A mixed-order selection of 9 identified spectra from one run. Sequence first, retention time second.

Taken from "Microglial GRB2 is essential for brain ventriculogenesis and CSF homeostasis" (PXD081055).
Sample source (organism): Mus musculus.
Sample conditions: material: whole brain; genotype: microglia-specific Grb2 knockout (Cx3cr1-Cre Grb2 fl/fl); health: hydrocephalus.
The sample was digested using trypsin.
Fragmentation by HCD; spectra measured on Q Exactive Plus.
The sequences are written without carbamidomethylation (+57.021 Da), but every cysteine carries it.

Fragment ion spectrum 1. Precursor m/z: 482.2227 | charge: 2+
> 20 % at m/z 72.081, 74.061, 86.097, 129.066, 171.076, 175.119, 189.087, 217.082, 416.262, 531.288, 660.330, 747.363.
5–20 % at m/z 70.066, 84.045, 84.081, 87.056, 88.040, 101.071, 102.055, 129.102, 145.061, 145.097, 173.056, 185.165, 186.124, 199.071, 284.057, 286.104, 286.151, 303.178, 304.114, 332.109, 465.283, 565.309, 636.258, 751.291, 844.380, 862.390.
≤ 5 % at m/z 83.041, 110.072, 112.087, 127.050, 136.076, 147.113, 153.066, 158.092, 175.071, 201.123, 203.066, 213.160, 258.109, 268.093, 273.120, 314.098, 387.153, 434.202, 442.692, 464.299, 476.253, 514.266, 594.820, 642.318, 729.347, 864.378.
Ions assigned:
ion	m/z
y1	175.119
y2	303.178
y3	416.262
y4	531.288
y5	660.330
y6	747.363
y7	862.390
b2	217.082
b3	304.114
y1-17	158.092
y2-17	286.151
y4-17	514.266
y5-18	642.318
y6-18	729.347
y7-18	844.380
b2-18	199.071
b3-18	286.104
a1	74.061
a2	189.087
int. DS-28	175.071
int. DS	203.066
int. DSE-18	314.098
int. DSE	332.109
immonium E-18	84.045
immonium L/I	86.097
immonium D	88.040
immonium Q	101.071
immonium E	102.055
immonium R-17	112.087
Proposed peptide: TDSEDLQR
Conf.: 0.99
Elution time: 19.2 minutes

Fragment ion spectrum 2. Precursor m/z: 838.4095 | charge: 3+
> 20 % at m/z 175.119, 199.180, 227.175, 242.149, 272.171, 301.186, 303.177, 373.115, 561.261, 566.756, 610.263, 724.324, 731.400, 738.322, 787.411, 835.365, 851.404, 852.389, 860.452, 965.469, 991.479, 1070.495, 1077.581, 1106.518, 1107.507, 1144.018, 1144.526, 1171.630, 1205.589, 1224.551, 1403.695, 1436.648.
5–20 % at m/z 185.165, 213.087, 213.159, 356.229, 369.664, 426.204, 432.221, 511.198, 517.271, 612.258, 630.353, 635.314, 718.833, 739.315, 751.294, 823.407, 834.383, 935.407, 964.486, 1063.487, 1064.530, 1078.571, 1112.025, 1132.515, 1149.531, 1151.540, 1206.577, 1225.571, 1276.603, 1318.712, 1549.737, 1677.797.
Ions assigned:
ion	m/z
y1	175.119
y2	303.177
y3	432.221
y4	561.261
y5	724.324
y6	852.389
y7	965.469
y8	1064.530
y9	1224.551
y11	1436.648
y11^2+	718.833
y12	1549.737
y13	1677.797
y18^2+	1144.018
b2	227.175
b8	964.486
b9	1077.581
y6-18	834.383
y6-17	835.365
y9-18	1206.577
y18-64^2+	1112.025
a2	199.180
int. VL-28	185.165
int. PD	213.087
int. VL	213.159
int. QL	242.149
int. PDC	373.115
int. PM(ox)EH	511.198
int. PM(ox)EHV	610.263
int. PM(ox)EHVQ	738.322
y18^2+ iso1	1144.526
Proposed peptide: LIPM(ox)EHVQLPDCVLQYEEQR
Conf.: 0.99
Elution time: 111.2 minutes

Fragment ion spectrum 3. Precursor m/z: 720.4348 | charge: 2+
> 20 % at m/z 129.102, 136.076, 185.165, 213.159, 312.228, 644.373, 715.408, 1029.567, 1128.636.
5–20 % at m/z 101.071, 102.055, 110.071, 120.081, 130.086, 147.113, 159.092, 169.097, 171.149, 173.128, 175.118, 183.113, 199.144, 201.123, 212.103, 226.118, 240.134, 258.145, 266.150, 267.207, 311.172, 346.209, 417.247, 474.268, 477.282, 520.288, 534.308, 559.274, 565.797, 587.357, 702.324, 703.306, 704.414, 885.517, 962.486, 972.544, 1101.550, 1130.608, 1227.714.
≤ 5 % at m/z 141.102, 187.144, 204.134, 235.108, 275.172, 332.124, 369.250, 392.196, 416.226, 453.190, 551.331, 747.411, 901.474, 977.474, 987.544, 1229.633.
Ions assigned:
ion	m/z
y1	147.113
y2	275.172
y3	346.209
y4	417.247
y5	474.268
y6	587.357
y7	644.373
y8	715.408
y10	885.517
y11	972.544
y12	1029.567
y13	1128.636
y14	1227.714
b2	213.159
b3	312.228
y1-18	129.102
y1-17	130.086
y2-17	258.145
a2	185.165
int. VV-28	171.149
int. VV	199.144
int. LVVG	369.250
immonium Q	101.071
Proposed peptide: VLVVGSGIAGLGAAQK
Conf.: 0.99
Elution time: 99.0 minutes

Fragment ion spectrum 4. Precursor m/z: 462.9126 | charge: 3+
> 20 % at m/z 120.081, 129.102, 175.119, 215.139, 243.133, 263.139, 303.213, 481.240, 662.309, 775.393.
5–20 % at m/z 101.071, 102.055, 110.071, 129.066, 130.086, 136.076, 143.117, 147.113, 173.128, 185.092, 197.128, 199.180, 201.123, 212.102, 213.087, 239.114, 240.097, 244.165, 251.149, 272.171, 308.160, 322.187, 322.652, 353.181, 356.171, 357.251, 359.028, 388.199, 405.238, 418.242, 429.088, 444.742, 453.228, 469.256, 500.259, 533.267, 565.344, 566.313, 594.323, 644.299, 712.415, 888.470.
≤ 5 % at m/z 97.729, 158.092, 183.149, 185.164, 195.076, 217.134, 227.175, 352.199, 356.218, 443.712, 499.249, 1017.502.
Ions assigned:
ion	m/z
y1	175.119
y2	303.213
y3	418.242
y4	533.267
y5	662.309
y6	775.393
y6^2+	388.199
y7	888.470
y7^2+	444.742
b4	499.249
y1-17	158.092
y5-18	644.299
y5-18^2+	322.652
y8-18^2+	500.259
b2-18	239.114
b2-17	240.097
b3-18	352.199
b3-17	353.181
b4-18	481.240
b5-18	594.323
a1	101.071
int. LEL	356.218
immonium E	102.055
Proposed peptide: QQLELLEDDKR
Conf.: 0.99
Elution time: 60.0 minutes

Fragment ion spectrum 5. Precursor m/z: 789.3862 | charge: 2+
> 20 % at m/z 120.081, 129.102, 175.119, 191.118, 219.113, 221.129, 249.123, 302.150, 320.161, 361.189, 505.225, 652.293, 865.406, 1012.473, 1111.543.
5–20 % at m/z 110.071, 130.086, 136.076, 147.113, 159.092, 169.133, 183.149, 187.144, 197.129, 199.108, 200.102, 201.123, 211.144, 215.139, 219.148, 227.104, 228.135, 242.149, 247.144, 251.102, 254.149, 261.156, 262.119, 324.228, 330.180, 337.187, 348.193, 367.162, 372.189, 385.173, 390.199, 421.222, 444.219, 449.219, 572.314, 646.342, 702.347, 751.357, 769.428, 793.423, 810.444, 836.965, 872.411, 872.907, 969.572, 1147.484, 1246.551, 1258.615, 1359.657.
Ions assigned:
ion	m/z
y1	147.113
y2	261.156
y3	390.199
y4	505.225
y5	652.293
y6	751.357
y7	865.406
y8	1012.473
y9	1111.543
y10	1258.615
y11	1359.657
b2	219.113
b3	320.161
y1-18	129.102
y1-17	130.086
y3-18	372.189
b3-18	302.150
b4-18	449.219
a2	191.118
int. FV-28	219.148
int. TF-28	221.129
int. FV	247.144
int. TF	249.123
int. FN	262.119
int. TFV-18	330.180
int. TFV	348.193
int. VFN	361.189
immonium F	120.081
Proposed peptide: FATFVFNVFDENK
Conf.: 0.99
Elution time: 149.8 minutes

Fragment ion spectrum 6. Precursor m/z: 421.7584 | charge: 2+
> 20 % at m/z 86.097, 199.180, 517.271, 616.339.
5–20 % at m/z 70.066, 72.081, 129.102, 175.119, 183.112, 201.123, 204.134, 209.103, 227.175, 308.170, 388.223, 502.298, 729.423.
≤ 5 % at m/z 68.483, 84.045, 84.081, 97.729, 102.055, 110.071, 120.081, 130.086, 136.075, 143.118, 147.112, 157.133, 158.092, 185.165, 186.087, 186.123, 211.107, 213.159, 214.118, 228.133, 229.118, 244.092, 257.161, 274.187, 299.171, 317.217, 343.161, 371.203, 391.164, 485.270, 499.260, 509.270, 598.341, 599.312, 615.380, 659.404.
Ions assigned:
ion	m/z
y1	175.119
y2	274.187
y4	517.271
y5	616.339
y6	729.423
b2	227.175
y1-17	158.092
y2-17	257.161
y3-17	371.203
y4-18	499.260
y5-17	599.312
a2	199.180
int. LV-28	185.165
int. NV-28	186.123
int. VE-28	201.123
int. VE-18	211.107
int. LV	213.159
int. NV	214.118
int. VE	229.118
int. EN	244.092
int. VEN	343.161
immonium V	72.081
immonium E-18	84.045
immonium L/I	86.097
immonium E	102.055
Proposed peptide: LLVENVR
Conf.: 0.99
Elution time: 49.0 minutes

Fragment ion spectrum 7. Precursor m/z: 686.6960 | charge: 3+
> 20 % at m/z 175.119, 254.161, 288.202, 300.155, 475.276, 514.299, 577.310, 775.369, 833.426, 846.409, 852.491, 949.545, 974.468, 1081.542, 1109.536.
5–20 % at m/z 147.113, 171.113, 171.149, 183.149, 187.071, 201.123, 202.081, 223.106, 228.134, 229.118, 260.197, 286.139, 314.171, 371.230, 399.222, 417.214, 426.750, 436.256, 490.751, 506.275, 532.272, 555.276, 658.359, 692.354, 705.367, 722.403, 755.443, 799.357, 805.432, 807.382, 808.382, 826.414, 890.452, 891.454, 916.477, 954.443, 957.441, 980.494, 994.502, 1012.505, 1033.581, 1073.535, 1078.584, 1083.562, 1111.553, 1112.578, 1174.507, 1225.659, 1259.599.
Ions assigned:
ion	m/z
y1	175.119
y4	514.299
y6	755.443
y7	852.491
y7^2+	426.750
y8	949.545
y8^2+	475.276
y9	1078.584
y10	1225.659
b2	254.161
b5	577.310
b6	705.367
b7	833.426
b7^2+	417.214
b8	980.494
b8^2+	490.751
b9	1109.536
b9^2+	555.276
a7	805.432
a9	1081.542
int. PPLQ	436.256
Proposed peptide: RPPPEQQFEPPLQPLER
Conf.: 0.98
Probable second peptide in the scan: LGEVQAGWEDLR (2+), giving b2 171.113, y2 288.202, b3 300.155, b4 399.222, y4 532.272, y6 775.369, y7 846.409, y8 974.468, y9 1073.535, y11 1259.599
Elution time: 91.6 minutes

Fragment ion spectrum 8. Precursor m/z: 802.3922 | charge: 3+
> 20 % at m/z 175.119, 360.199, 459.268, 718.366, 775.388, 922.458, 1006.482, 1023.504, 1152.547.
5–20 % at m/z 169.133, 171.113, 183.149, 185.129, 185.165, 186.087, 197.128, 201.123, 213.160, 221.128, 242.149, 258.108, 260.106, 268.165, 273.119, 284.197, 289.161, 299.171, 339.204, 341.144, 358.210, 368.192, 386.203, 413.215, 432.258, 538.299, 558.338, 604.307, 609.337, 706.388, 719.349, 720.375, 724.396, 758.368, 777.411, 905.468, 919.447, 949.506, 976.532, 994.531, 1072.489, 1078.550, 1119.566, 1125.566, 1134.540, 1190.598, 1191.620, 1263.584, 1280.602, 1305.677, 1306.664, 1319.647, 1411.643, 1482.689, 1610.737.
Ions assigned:
ion	m/z
y1	175.119
y2	289.161
y3	360.199
y4	459.268
y5	558.338
y6	718.366
y7	775.388
y8	922.458
y9	1023.504
y10	1152.547
y11	1280.602
y12	1411.643
y13	1482.689
y15	1610.737
b3	242.149
b4	299.171
b5	386.203
b9	724.396
b13	994.531
b14	1125.566
y9-17	1006.482
y10-18	1134.540
y11-17	1263.584
b5-18	368.192
b9-18	706.388
a5	358.210
int. PV-28	169.133
int. LG	171.113
int. AL	185.129
int. AN	186.087
int. PV	197.128
int. QE	258.108
int. MQ	260.106
int. PVA	268.165
int. PVAA	339.204
Proposed peptide: GALGSPVAAAGAAMQETFGCVVANR
Conf.: 0.99
Elution time: 153.5 minutes

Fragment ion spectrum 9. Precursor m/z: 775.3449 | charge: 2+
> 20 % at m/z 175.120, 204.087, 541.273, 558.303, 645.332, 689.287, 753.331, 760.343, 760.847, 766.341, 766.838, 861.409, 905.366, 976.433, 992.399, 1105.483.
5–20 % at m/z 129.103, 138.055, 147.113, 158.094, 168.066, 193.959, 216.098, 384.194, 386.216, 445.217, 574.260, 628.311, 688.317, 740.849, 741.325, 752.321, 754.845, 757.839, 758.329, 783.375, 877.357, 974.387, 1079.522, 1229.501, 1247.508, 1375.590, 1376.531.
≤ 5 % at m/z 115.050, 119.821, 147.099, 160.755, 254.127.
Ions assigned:
ion	m/z
y1	175.120
y5	558.303
y6	645.332
y8	861.409
y9	976.433
y10	1105.483
y13^2+	688.317
b5	445.217
b6	574.260
b7	689.287
b9	905.366
b10	992.399
b13	1247.508
b14	1375.590
y1-17	158.094
y3-18	386.216
y5-17	541.273
y6-17	628.311
b10-18	974.387
b13-18	1229.501
precursor-18^2+	766.341
precursor-17^2+	766.838
int. GG	115.050
Proposed peptide: SSGGREDSESPGTQR
Conf.: 0.99
Elution time: 16.8 minutes